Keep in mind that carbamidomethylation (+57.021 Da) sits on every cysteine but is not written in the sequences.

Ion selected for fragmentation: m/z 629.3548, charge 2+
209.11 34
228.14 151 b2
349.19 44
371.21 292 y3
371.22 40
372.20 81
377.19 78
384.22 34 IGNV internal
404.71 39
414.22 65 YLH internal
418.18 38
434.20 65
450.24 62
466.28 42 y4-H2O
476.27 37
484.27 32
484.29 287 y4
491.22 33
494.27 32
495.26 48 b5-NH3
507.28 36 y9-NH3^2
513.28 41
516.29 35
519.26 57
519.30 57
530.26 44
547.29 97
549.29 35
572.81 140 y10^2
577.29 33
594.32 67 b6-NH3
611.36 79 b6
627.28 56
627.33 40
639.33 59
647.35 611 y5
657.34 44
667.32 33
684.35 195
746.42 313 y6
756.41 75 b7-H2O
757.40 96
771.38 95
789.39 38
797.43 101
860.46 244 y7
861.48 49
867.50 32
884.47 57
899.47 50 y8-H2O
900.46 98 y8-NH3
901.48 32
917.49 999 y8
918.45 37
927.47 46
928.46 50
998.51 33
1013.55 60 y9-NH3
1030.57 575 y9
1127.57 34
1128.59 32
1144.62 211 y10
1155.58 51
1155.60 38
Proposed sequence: INIGNVYLHSK
ID confidence: very high, 99%
Backbone bonds with an ion: 8 of 10; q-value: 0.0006; Residues whose order the peaks leave open: H9-K11

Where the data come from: The biological material was derived from Adineta vaga. Digestion enzyme: trypsin. Instrument for these spectra: timsTOF Pro.